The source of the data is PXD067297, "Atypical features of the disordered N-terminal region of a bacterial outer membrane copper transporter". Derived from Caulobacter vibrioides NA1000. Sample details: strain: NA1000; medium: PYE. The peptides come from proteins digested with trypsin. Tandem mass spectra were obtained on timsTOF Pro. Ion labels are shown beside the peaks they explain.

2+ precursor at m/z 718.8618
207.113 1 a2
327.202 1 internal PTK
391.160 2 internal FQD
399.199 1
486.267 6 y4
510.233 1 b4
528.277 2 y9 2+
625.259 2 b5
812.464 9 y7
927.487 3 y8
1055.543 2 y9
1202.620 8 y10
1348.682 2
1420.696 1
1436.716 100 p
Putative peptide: SFFQDPTKPVDR
ID confidence: probable
Modified residues: none
Precursor error: -0.4 ppm
Bond coverage: 5 of 11
From protein: Proline iminopeptidase (CCNA_00357, A0A0H3C4C7)
Species: Caulobacter vibrioides
Observed mass: 1435.709 Da
Residues whose order the peaks leave open: S1-F2, P6-K8, P9-R12